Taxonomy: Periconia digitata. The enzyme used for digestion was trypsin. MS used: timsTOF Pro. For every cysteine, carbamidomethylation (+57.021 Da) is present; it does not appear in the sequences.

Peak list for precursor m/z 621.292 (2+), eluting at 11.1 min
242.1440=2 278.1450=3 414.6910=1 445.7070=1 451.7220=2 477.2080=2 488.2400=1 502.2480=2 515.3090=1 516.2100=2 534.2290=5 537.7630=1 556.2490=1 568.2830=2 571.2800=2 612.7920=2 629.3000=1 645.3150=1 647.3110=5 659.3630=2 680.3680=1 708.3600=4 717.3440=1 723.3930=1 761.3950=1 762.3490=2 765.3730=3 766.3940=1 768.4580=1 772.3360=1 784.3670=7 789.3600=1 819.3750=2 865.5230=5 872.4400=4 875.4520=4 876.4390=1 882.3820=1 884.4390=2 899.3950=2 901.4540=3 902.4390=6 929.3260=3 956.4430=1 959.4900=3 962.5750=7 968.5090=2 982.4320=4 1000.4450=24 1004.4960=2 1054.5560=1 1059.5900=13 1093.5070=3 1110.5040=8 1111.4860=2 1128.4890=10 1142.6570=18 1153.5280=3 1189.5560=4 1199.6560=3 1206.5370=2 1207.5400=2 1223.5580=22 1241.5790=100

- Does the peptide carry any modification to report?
  Negative.

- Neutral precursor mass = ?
  Evaluating 2 × (m/z − 1.00728) gives 1240.569 Da.

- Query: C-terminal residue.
  Y, that is, tyrosine.

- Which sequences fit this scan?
  IQTDHIGHTGY
Reliability: 99%
Alternatives: nothing close

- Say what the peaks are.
  1241.5790 is parent | 1000.4450 is y9 | 1128.4890 is y10 | 1110.5040 is y10-H2O | 784.3670 is y7 | 902.4390 is b8 | 534.2290 is y5 | 647.3110 is y6 | 982.4320 is y9-H2O | 708.3600 is b6 | 765.3730 is b7 | 612.7920 is parent-NH3++ | 1111.4860 is y10-NH3 | 516.2100 is y5-H2O | 884.4390 is b8-H2O | 502.2480 is b9++ | 899.3950 is y8 | 451.7220 is b8++ | 242.1440 is b2 | 477.2080 is y4 | 629.3000 is y6-H2O | 556.2490 is y10-NH3++ | 680.3680 is a6

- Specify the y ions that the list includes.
  y4, y5, y6, y7, y8, y9 and y10.

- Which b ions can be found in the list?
  b2, b6, b7, b8 and b9.

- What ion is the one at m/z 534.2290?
  m/z 534.2290 represents y5, namely the last 5 residues (GHTGY), charge 1+.

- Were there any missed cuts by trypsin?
  No.